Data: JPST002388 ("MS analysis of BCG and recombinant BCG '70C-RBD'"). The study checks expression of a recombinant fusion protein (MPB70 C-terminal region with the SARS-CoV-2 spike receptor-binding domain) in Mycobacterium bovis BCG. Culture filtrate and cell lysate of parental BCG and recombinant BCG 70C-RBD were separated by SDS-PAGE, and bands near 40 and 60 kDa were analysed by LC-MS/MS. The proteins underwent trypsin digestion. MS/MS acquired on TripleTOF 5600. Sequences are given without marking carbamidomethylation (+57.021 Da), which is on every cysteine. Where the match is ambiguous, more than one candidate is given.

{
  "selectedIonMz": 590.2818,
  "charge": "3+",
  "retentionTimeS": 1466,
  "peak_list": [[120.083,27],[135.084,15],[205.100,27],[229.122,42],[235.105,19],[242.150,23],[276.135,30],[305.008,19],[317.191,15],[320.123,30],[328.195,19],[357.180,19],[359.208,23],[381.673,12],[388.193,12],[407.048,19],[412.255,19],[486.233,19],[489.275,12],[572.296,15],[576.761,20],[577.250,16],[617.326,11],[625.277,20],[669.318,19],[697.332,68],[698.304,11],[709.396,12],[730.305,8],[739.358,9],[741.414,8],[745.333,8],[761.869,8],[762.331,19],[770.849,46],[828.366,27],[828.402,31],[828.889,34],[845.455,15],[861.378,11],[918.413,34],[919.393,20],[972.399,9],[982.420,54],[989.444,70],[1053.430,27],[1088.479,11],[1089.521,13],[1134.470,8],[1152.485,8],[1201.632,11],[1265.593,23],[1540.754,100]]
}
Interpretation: IDFGALVAGYHSDM(ox)TR
P(correct): 0.99
PTMs: oxidation on M14; Elemental formula: C77H117N21O25S; Calculated mass: 1767.8250 Da; Error: -0.8 ppm; Matched intensity: 48%
Assignments: 989.444 y9-CH4SO, 697.332 y13++, 982.420 y8, 770.849 y14++, 229.122 b2, 918.413 y8-CH4SO, 276.135 FGA internal, 320.123 DFG internal, 1053.430 y9, 120.083 Imm-F, 828.366 y15++, 242.150 GAL internal, 1265.593 y11, 576.761 y10++, 486.233 b5-H2O, 762.331 y6, 617.326 b6, 761.869 y14-H2O++